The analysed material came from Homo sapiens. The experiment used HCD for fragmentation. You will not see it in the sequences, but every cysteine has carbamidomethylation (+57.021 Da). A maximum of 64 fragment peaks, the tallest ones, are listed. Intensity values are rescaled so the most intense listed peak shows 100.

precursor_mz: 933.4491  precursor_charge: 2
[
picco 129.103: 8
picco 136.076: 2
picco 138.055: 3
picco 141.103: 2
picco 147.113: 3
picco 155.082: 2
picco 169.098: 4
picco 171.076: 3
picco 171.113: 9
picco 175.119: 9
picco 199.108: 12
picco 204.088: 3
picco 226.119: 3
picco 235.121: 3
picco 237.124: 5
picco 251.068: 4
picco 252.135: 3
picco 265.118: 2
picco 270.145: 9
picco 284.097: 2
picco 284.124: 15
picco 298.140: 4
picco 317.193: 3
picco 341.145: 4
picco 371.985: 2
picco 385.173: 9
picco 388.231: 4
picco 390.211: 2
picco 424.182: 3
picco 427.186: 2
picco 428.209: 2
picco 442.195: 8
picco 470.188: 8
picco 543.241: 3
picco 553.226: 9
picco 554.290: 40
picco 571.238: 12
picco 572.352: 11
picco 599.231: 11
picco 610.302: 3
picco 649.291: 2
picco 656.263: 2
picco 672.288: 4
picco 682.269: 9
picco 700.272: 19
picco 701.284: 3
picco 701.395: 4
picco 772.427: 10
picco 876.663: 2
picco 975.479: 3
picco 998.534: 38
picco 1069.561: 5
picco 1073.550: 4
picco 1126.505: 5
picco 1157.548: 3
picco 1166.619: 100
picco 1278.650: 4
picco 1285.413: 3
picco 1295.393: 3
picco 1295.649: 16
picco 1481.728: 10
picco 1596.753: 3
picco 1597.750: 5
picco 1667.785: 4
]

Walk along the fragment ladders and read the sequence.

Taking the precursor at m/z 933.4491 with its charge of 2+, we get a neutral mass of 1864.884 Da.

The y series is read from the C-terminus and starts from water plus a proton (19.018):
y1 175.119: +156.101 = R
y3 317.193: +142.074 = perhaps A + A
y4 388.231: +71.038 = A
y6 572.352: +184.121 = a gap, perhaps A + L/I
y7 701.395: +129.043 = E
y8 772.427: +71.032 = A
y10 998.534: +226.107 = a gap, perhaps E + P
y11 1069.561: +71.027 = A
y12 1166.619: +97.058 = P
y13 1295.649: +129.030 = E
y 1481.728: +186.079 = a gap, perhaps W, or A + D, or E + G
y 1596.753: +115.025 = D
y 1667.785: +71.032 = A
MH+ - last y ion: 198.11 = a gap, perhaps P + T

b ions read from the N-terminal end; the starting point is a proton (1.007):
b2 199.108: +198.101 = a gap, perhaps P + T
b3 270.145: +71.037 = A
b4 385.173: +115.028 = D
b5 442.195: +57.022 = G
b6 571.238: +129.043 = E
b7 700.272: +129.034 = E

Result: <gap 198.101>ADGEEPA<gap 226.107>AE<gap 184.121>A<gap 142.074>R, incomplete where a mass is shown.

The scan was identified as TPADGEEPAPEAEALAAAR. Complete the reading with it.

198.101 = TP (calculated 198.100)
226.107 = PE (calculated 226.095)
184.121 = AL (calculated 184.121)
142.074 = AA (calculated 142.074)
The whole peptide comes to 1864.880 Da, against 1864.884 measured.

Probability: 99%
Matched peaks:
int. PA-CO: 141.103
int. PA: 169.098
a2+: 171.113
y1+: 175.119
b2+: 199.108
b3-H2O+: 252.135
b3+: 270.145
int. PAD: 284.124
int. EPA: 298.140
y3+: 317.193
int. PADG: 341.145
b4+: 385.173
y4+: 388.231
b5-H2O+: 424.182
int. EEPA: 427.186
b5+: 442.195
int. PADGE: 470.188
a6+: 543.241
b6-H2O+: 553.226
b6+: 571.238
y6+: 572.352
int. PADGEE: 599.231
a7+: 672.288
b7-H2O+: 682.269
b7+: 700.272
y7+: 701.395
y8+: 772.427
y10+: 998.534
y11+: 1069.561
y12+: 1166.619
y13-NH3+: 1278.650
y13+: 1295.649
y15+: 1481.728
y16+: 1596.753
y16+ isotope: 1597.750
y17+: 1667.785